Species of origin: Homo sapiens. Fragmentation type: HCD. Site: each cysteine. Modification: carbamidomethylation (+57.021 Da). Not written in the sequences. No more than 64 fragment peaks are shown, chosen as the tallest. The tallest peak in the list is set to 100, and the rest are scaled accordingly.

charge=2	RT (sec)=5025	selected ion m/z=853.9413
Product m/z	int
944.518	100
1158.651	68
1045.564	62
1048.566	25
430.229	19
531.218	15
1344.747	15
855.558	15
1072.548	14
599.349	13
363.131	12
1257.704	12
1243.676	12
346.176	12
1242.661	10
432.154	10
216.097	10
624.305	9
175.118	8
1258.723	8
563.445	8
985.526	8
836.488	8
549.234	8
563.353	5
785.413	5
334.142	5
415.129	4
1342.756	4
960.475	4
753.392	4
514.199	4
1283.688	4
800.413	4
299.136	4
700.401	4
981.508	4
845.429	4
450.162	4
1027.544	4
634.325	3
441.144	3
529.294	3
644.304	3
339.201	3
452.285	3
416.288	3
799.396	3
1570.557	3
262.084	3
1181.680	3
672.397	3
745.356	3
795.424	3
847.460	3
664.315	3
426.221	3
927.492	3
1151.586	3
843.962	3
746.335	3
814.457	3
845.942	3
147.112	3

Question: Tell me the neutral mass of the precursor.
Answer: From (m/z − 1.00728) × 2 we get 1705.868 Da.

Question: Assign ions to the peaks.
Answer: 175.118 y1, 599.349 y5, 700.401 y6, 847.460 y7, 944.518 y8, 1045.564 y9, 1158.651 y10, 1257.704 y11, 1344.747 y12, 216.097 b2, 363.131 b3, 450.162 b4, 549.234 b5, 927.492 y8-NH3, 1027.544 y9-H2O, 299.136 b3-CH4SO, 432.154 b4-H2O, 531.218 b5-H2O, 644.304 b6-H2O, 745.356 b7-H2O, 746.335 b7-NH3, 845.429 precursor-NH3++, 262.084 int(NM[+15.9949]), 334.142 int(M[+15.9949]SV), 346.176 int(TPF)

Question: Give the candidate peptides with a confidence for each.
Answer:
#1 TNM[+15.9949]SVLTPFTPVIDR 99%

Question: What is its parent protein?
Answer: 1,4-alpha-glucan-branching enzyme (GBE1, Q04446), residues 501 to 515.

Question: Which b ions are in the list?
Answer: b2, b3, b4 and b5.